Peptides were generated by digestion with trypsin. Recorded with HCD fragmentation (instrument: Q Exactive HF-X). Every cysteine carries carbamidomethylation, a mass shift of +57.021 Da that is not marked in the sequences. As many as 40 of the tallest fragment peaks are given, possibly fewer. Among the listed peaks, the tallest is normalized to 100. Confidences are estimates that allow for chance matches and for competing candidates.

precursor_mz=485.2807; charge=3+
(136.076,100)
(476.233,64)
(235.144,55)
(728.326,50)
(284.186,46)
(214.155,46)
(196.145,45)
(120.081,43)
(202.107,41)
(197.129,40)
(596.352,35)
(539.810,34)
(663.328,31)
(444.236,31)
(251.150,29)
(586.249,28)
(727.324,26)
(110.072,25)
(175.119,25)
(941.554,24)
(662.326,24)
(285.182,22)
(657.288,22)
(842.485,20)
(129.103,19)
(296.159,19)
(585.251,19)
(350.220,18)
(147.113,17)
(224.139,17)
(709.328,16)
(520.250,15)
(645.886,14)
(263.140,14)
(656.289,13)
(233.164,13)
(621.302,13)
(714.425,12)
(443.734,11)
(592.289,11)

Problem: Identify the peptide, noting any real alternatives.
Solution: YVLHVQINRPSK (very strong)

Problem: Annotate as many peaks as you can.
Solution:
147.113 → y1
714.425 → y6
842.485 → y7
941.554 → y8
539.810 → y9 2+
596.352 → y10 2+
645.886 → y11 2+
263.140 → b2
129.103 → y1-H2O
235.144 → a2
350.220 → internal VLH
110.072 → H immonium
136.076 → Y immonium

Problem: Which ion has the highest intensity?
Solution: m/z 136.076 is due to Y immonium, that is, the immonium ion of tyrosine.

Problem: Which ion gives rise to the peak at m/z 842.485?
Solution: You are looking at y7 at m/z 842.485, which corresponds to the last 7 residues (QINRPSK), charge 1+.